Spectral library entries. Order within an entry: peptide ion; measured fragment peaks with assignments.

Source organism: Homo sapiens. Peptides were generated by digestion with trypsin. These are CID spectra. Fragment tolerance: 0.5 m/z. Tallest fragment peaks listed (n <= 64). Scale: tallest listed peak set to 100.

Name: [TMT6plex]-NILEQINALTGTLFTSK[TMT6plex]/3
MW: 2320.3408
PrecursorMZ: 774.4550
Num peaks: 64
376.18 73 y1
377.16 11 y1 M+1
427.09 12
463.43 49 y2 or y6^2
473.32 8
489.30 10
532.48 11
547.17 8 y3-NH3
550.24 10
563.25 24 b8^2
564.14 44 y3
568.35 10
609.03 7
619.88 17 b9^2
625.18 9
631.13 7
649.33 27
656.14 9
661.32 12
670.45 35 b10^2
675.15 21
682.80 9
689.89 10 b11-H2O^2
691.95 11
693.26 17 y4-H2O
694.20 9 y4-H2O M+1
707.39 10
708.54 9
711.37 100 y4
712.54 9 y4 M+1
714.26 14
720.50 15
728.51 12
736.24 12
738.25 15
739.10 10
740.02 15
740.84 22
744.02 7
749.51 18 b12^2
751.64 7
756.30 85
757.39 16
759.22 10
760.11 13
761.42 9
763.17 19
765.37 31
796.97 95 b13-H2O^2
806.13 18 b13^2
824.31 12 y5
879.44 33 b14^2
880.27 16
911.32 8
916.77 15
920.70 8
930.26 50 b15^2
940.49 12 b6
964.35 31
965.08 37
973.35 12 b16^2
982.35 8 y7
1065.55 10
1238.41 9
Confidence in the match: 99%